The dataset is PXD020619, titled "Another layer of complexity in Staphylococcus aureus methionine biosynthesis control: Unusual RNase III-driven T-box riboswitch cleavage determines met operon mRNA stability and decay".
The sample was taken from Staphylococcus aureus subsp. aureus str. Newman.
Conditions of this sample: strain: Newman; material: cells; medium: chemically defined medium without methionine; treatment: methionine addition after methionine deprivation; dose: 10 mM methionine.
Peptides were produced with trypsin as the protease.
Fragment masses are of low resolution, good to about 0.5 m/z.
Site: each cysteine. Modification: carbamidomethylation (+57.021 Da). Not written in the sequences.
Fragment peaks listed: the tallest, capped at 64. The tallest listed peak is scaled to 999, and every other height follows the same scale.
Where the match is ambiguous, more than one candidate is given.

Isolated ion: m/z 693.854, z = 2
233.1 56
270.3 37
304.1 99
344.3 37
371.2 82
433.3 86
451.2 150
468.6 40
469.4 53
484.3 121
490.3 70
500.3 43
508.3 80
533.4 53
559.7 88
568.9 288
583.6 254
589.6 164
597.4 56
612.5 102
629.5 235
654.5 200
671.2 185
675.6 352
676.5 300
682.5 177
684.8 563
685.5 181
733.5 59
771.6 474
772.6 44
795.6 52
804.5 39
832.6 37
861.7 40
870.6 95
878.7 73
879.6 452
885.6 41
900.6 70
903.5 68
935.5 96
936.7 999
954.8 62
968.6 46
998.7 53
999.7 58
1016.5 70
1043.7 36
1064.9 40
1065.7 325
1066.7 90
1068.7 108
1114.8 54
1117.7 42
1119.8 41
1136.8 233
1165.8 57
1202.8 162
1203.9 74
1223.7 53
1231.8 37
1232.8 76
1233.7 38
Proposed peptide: YSAEGPQGLLTDK(+8.01)
Certainty: 99%
Runners-up: n/a
PTMs: a heavy SILAC label on K13
Formula: C54[13C]6H95N13[15N]2O22
Calculated mass: 1385.6918 Da
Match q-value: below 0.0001
Source protein: FMN-dependent NADH:quinone oxidoreductase (azoR, Q932K5)
Taxon: Staphylococcus aureus
Order not shown by the fragments: P6-Q7
Annotation: b2-H2O = 233.1, y2 = 270.3, b3-H2O = 304.1, y3 = 371.2, b4-H2O = 433.3, b4 = 451.2, y4 = 484.3, b5-H2O = 490.3, b5 = 508.3, y10^2+ = 533.4, y11^2+ = 568.9, y5 = 597.4, y12^2+ = 612.5, y6 = 654.5, parent-H2O^2+ = 684.8, b7 = 733.5, y8-H2O = 861.7, y8 = 879.6, b9-H2O = 885.6, b9 = 903.5, y9 = 936.7, b10-H2O = 998.7, b10 = 1016.5, y10 = 1065.7, y10 isotope = 1066.7, b11 = 1117.7, y11 = 1136.8, y12 = 1223.7, b12 = 1232.8, b12 isotope = 1233.7